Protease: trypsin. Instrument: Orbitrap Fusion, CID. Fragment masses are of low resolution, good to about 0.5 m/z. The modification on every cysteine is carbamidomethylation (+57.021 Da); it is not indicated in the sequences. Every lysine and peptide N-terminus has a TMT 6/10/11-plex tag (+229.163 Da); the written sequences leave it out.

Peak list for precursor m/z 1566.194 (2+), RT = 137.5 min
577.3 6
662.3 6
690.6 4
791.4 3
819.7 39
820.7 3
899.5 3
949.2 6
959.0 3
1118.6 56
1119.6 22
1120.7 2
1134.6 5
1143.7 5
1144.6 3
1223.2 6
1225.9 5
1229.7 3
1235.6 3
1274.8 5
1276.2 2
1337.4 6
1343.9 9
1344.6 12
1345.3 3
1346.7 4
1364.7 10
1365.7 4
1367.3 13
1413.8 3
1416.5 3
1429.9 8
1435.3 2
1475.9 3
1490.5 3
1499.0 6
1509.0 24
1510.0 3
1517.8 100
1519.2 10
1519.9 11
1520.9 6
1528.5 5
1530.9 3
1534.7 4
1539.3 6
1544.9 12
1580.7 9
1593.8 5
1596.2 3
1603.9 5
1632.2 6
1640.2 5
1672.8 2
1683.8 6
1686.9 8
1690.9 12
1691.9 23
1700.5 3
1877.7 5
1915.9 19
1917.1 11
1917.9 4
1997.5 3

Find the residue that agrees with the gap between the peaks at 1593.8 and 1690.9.
For a gap of 97.1, the match is proline (P), with residue mass 97.1.

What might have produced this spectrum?
ALYLEPSDGVS[Phospho]PTQETGEAQSQDDER [95%]

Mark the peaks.
ion	m/z
b3+	577.3
y5+	662.3
b4+	690.6
b5+	819.7
b5+ M+1	820.7
b8+	1118.6
b8+ M+1	1119.6
y10+	1134.6
y11+	1235.6
b10+	1274.8
b11-H3PO4+	1343.9
y12-H2O+	1346.7
y12+	1364.7
y12+ M+1	1365.7
y25-H3PO4++	1367.3
a11+	1413.8
y25++	1416.5
y14+	1593.8
y15-H2O+	1672.8
y15+	1690.9
y18-H3PO4+	1915.9
y18-H3PO4+ M+1	1917.1

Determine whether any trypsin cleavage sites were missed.
No site was missed.